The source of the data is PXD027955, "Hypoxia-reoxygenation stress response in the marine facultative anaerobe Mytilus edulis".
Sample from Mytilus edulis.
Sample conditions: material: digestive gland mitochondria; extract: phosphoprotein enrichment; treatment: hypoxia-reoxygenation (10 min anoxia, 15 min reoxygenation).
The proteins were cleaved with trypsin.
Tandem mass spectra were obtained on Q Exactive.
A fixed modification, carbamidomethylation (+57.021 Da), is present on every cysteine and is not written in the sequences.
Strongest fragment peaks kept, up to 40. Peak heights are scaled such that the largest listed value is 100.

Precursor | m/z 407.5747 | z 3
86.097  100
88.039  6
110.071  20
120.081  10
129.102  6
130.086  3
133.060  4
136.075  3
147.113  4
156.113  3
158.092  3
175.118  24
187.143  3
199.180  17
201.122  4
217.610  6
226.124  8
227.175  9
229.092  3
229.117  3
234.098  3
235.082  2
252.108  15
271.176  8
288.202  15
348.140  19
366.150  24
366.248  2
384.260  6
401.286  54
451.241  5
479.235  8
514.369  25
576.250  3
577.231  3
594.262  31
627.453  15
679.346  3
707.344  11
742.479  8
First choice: HNNIDLILIR
Assignment confidence: high
PTMs: none | Monoisotopic mass: 1219.7037 Da | Precursor error: -1.2 ppm | Explained intensity: 90% | Bonds covered: 8 of 9 | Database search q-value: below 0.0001 | Protein: Isocitrate dehydrogenase [NAD] subunit, mitochondrial (MEDL_25623, A0A8S3RXX1) | Location: 150-159 | Taxon: Mytilus edulis | Precursor neutral mass: 1219.702 Da | Residues the ladder does not order: H1-N2
Annotated peaks: L/I immonium = 86.10, D immonium = 88.04, H immonium = 110.07, y1-NH3 = 158.09, y1 = 175.12, internal LI-CO = 199.18, internal ID-CO = 201.12, internal LI = 227.18, internal NN = 229.09, internal ID = 229.12, b2-H2O = 234.10, b2-NH3 = 235.08, b2 = 252.11, y2-NH3 = 271.18, y2 = 288.20, b3-H2O = 348.14, b3 = 366.15, y3-NH3 = 384.26, y3 = 401.29, a4 = 451.24, b4 = 479.24, y4 = 514.37, b5-H2O = 576.25, b5-NH3 = 577.23, b5 = 594.26, y5 = 627.45, a6 = 679.35, b6 = 707.34, y6 = 742.48